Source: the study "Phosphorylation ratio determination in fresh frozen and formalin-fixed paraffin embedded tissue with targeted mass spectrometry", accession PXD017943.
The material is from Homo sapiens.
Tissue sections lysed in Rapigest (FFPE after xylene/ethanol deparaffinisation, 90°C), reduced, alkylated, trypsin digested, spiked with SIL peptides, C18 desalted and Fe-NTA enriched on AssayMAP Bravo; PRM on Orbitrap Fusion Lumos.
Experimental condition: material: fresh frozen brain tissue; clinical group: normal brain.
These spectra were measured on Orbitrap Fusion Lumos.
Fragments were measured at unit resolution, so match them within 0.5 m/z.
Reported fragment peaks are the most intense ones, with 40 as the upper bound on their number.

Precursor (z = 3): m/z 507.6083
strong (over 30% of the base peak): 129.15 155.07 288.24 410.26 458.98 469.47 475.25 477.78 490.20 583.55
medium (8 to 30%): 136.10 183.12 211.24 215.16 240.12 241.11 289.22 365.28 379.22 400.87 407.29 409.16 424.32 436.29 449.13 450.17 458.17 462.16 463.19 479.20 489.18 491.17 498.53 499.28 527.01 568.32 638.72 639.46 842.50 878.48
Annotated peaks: 288.24 y2; 365.28 y6-H3PO4++; 842.50 y7-H3PO4; 240.12 b2-H2O; 568.32 b10-H3PO4++; 583.55 y10-H3PO4++ or y9++; 475.25 p-H3PO4+++
Peptide call: KEPLIIS[Phospho]KEDIR, probability 0.50; alternatively KEPLILS[Phospho]KEDIR, probability 0.50
I/L variants: identical fragment masses.
Neutral mass: 1519.803 Da